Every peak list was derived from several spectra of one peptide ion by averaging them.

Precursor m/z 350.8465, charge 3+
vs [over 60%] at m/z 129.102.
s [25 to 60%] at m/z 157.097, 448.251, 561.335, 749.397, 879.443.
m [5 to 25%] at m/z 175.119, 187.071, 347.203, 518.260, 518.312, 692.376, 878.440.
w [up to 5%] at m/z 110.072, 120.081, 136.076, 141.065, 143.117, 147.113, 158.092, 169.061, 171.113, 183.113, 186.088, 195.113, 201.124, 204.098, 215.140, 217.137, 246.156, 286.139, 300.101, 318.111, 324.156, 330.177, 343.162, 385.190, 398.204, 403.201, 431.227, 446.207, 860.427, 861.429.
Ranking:
1) GVEGM[+15.9949]ITTAR | 0.99
Explained intensity: 59%; Cleavages seen: 8 of 9; From protein: CTP synthase (pyrG, P0A7E5); Taxon: Escherichia coli; Residues whose order the peaks leave open: G1-V2
Peak labels: 129.102 [a2] | 157.097 [b2] | 158.092 [y1-NH3] | 169.061 [int EG-H2O] | 175.119 [y1] | 187.071 [int EG] | 215.140 [int IT] | 246.156 [y2] | 286.139 [b3] | 330.177 [y3-NH3] | 343.162 [b4] | 347.203 [y3] | 431.227 [y4-NH3] | 448.251 [y4] | 561.335 [y5]

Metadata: Taxonomy: Escherichia coli. The method of fragmentation was HCD.